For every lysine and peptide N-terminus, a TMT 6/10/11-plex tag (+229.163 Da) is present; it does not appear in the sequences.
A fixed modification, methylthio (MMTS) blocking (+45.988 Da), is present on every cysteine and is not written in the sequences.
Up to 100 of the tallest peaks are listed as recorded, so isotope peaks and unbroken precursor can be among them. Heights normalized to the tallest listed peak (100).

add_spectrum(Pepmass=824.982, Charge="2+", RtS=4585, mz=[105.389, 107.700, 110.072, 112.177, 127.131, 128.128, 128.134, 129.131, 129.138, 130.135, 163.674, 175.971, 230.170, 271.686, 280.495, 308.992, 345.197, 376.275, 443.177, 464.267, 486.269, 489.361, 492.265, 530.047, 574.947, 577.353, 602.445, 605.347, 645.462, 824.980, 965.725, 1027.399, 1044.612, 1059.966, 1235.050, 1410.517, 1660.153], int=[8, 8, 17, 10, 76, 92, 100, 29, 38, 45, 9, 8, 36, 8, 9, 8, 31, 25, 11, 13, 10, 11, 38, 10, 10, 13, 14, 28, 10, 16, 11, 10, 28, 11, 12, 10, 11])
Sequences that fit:
1. DFLPESEILK, 99%
Modified residues: only the fixed ones
Explained intensity: 77%
Cleavages seen: 6 of 9
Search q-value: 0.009
Source protein: Lipase (LIPA, G1SFN1)
Protein positions: 242-251
Species: Oryctolagus cuniculus
Precursor neutral mass: 1647.949 Da
Order taken from the database: P4-E7
Fragment matches: 376.28 [y1] | 489.36 [y2] | 602.45 [y3] | 1044.61 [y7] | 345.20 [b1] | 492.27 [b2] | 605.35 [b3] | 464.27 [a2] | 577.35 [a3] | 824.98 [precursor++] | 443.18 [internal-PESE] | 230.17 [tag ion] | 127.13 [tag reporter] | 128.13 [tag reporter] | 128.13 [tag reporter] | 129.13 [tag reporter] | 129.14 [tag reporter] | 130.14 [tag reporter]

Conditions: Species: Oryctolagus cuniculus. Sample conditions: strain: New Zealand White; material: left ventricular myocardium; tmt channels: daunorubicin-treated and saline control, 3 animals each. Protease: trypsin. The spectra come from Q Exactive, and fragmentation was by HCD.